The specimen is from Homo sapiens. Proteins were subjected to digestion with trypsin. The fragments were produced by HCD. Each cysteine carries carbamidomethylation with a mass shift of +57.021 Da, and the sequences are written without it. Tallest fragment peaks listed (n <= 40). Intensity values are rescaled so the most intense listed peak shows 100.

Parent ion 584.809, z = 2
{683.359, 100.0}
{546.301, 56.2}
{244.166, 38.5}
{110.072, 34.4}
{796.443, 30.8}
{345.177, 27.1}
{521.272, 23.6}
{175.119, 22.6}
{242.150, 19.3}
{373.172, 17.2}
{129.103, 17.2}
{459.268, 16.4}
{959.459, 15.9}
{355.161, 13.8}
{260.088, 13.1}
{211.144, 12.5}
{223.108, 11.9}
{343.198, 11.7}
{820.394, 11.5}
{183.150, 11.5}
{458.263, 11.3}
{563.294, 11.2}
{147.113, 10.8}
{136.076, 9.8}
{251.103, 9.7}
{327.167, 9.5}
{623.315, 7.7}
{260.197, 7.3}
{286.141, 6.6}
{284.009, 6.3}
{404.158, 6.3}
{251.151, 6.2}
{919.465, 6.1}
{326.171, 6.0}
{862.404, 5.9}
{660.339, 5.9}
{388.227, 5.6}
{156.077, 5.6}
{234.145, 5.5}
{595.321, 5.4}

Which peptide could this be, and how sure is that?
SN(+0.98)GLIHSANVR
Certainty: secure, 99%
Alternative assignments: none close

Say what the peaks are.
- 683.36: y6
- 546.30: y5
- 110.07: immonium H
- 796.44: y7
- 345.18: a4
- 175.12: y1
- 373.17: b4
- 459.27: y4
- 355.16: b4-H2O
- 260.09: b3
- 623.32: b6
- 286.14: int. N(+0.98)GL
- 251.15: int. IH
- 388.23: y3
- 595.32: a6